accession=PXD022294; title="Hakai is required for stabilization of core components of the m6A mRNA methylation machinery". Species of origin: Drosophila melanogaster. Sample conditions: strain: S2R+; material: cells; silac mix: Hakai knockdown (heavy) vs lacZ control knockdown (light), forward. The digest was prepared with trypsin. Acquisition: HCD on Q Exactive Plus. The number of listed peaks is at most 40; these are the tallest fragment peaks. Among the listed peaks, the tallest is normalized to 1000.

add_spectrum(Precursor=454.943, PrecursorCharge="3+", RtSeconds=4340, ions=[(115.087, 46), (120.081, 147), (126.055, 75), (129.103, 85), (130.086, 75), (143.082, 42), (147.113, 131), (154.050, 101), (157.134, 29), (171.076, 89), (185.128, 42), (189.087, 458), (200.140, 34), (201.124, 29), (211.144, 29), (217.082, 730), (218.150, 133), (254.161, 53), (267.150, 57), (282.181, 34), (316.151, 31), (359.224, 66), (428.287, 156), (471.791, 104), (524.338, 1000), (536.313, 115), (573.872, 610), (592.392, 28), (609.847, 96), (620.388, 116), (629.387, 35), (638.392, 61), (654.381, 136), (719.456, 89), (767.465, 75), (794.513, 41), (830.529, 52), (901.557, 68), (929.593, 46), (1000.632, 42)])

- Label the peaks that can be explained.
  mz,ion
147.113,y1
218.150,y2
428.287,y4
794.513,y8
524.338,y10 2+
573.872,y11 2+
638.392,y12 2+
217.082,b2
316.151,b3
129.103,y1-H2O
130.086,y1-NH3
200.140,y2-H2O
201.124,y2-NH3
629.387,y12-H2O 2+
189.087,a2
157.134,internal LA-CO
185.128,internal LA
211.144,internal PL
254.161,internal PR
282.181,internal PLA
620.388,internal PRPLGV

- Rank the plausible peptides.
  SEVPRPLGVPLAK, probability 99%

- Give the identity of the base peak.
  The peak at m/z 524.338 comes from y10 2+, that is, the last 10 residues (PRPLGVPLAK), charge 2+.

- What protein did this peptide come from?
  Glucosidase 2 subunit beta (GCS2beta, Q9VJD1), residues 27 to 39.

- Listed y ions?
  y1, y2, y4, y8, y10, y11 and y12.